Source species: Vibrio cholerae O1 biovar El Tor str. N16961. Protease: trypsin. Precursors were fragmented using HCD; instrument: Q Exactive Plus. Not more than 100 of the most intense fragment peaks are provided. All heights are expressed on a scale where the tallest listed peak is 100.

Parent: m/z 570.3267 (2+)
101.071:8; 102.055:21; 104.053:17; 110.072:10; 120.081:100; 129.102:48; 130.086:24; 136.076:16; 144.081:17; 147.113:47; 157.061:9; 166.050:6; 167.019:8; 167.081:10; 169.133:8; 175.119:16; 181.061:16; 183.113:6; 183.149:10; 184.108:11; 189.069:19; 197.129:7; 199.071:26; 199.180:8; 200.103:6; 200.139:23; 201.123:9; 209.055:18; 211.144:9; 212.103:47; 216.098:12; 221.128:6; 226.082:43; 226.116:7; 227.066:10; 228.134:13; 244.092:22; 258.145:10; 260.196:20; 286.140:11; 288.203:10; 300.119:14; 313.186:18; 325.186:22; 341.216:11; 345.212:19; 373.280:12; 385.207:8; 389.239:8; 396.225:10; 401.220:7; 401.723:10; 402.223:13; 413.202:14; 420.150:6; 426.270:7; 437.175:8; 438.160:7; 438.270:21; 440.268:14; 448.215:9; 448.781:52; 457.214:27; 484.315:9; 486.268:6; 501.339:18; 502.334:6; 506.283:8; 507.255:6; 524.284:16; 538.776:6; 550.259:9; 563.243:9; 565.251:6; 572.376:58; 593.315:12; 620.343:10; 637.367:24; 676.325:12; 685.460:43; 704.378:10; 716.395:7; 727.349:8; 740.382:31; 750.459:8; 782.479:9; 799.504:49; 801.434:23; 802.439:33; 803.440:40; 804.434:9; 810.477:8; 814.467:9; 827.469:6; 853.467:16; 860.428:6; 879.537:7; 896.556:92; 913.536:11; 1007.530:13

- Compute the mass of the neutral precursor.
  That works out to 1138.639 Da: (m/z − 1.00728) × 2.

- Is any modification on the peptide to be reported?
  The answer is no.

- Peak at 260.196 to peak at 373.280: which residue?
  Observed 113.084, residue mass 113.084, matched to leucine or isoleucine (L/I).

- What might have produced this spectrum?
  ENPNLAQLLK (prob. 0.99)

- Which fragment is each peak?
  * 147.11 = y1
* 260.20 = y2
* 373.28 = y3
* 501.34 = y4
* 572.38 = y5
* 685.46 = y6
* 799.50 = y7
* 896.56 = y8
* 448.78 = y8(2+)
* 244.09 = b2
* 129.10 = y1-H2O
* 130.09 = y1-NH3
* 484.32 = y4-NH3
* 782.48 = y7-NH3
* 879.54 = y8-NH3
* 440.27 = y8-NH3(2+)
* 226.08 = b2-H2O
* 227.07 = b2-NH3
* 437.18 = b4-H2O
* 438.16 = b4-NH3
* 550.26 = b5-H2O
* 102.06 = a1
* 216.10 = a2
* 313.19 = int(LAQ)
* 325.19 = int(PNL)
* 396.23 = int(PNLA)
* 426.27 = int(LAQL)
* 524.28 = int(PNLAQ)
* 637.37 = int(PNLAQL)
* 101.07 = Q immonium

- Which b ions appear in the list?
  b2.

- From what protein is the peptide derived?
  T-protein (VC_0696, Q9KU33), residues 270 to 279.

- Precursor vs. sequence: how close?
  Calc. m/z 570.3246, error +3.7 ppm.